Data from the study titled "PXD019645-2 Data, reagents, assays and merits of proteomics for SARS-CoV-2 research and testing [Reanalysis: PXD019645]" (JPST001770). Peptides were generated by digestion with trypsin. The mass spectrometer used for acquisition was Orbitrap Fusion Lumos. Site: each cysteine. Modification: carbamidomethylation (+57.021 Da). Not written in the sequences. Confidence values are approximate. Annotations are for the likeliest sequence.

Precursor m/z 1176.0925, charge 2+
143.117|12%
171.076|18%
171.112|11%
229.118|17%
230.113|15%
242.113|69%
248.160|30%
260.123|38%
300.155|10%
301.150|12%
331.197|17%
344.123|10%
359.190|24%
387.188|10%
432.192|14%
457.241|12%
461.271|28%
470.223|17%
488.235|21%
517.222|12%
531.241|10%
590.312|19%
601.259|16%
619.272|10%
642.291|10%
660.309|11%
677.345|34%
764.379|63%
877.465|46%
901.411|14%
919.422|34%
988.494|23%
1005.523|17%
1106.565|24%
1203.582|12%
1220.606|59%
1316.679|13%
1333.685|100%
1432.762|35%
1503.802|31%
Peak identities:
int. AV-CO: 143.117
b2-H2O: 171.076
int. AV: 171.112
int. VE: 229.118
int. TQ: 230.113
b3-H2O: 242.113
y2: 248.160
b3: 260.123
int. AVE: 300.155
int. TQA: 301.150
a4: 331.197
b4: 359.190
int. SAVE: 387.188
int. MTQA: 432.192
int. LNTQ: 457.241
y4: 461.271
b5-H2O: 470.223
b5: 488.235
y5: 590.312
b6-H2O: 601.259
b6: 619.272
y6-NH3: 660.309
y6: 677.345
y7: 764.379
y8: 877.465
b9-H2O: 901.411
b9: 919.422
y9-NH3: 988.494
y9: 1005.523
y10: 1106.565
y11-NH3: 1203.582
y11: 1220.606
y12-NH3: 1316.679
y12: 1333.685
y13: 1432.762
y14: 1503.802
Ranked matches:
1. TSAVEMTQAVLNTQLSSENVTK (99%)
PTMs: none | Molecular formula: C97H167N27O38S | Precursor mass error: +0.8 ppm | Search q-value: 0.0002 | Neutral mass: 2350.170 Da | Stretches of unproven order: T1-A3, T7-Q8, N19-V20, T21-K22